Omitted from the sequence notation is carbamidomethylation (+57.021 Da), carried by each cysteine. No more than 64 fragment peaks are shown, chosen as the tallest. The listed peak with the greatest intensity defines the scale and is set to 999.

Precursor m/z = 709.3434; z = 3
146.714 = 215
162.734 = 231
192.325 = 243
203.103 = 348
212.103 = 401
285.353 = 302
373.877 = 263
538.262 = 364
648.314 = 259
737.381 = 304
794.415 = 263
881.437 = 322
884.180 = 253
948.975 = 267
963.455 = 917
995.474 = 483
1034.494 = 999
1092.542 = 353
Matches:
1. TENFRLSDAPNSGYAQLDK (fairly high)
Explained intensity: 74% | Bond coverage: 7 of 18 | Protein match: Sortilin-related receptor (LOC113495973, A0A7E5VR08) | Organism: Trichoplusia ni | Measured neutral mass: 2125.008 Da | Order not fixed by the main ion series: T1-R5, L6-D8, Y14-K19
Explained peaks: [(1034.494, "b9"), (963.455, "b8"), (995.474, "y9"), (212.103, "int PN"), (538.262, "y10-NH3++"), (1092.542, "y10"), (203.103, "a2"), (881.437, "y8"), (737.381, "y6"), (794.415, "y7"), (648.314, "b5")]

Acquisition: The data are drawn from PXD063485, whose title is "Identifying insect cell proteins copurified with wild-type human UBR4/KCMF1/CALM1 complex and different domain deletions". Sample from Trichoplusia ni. Human UBR4/KCMF1/CALM1 E4 ubiquitin ligase complexes (wild type and deletions of the KCMF1 ZZ-DZB domain, the UBR4 BS2 domain or the UBR4 UBL domain) were purified from insect cells. LC-MS identified insect proteins that copurify with the complexes, looking for proteins lost on domain deletion. Digests with three proteases were used to map the native N-termini of the copurified proteins. Each run is a combined search result covering several complex variants. Experimental condition: strain: High Five cells; material: purified recombinant human UBR4/KCMF1/CALM1 complex with copurified insect proteins; extract: HisTrap affinity and size-exclusion purification. For digestion, trypsin was used. Mass spectrometer: Orbitrap Exploris 480. Fragmentation method: HCD.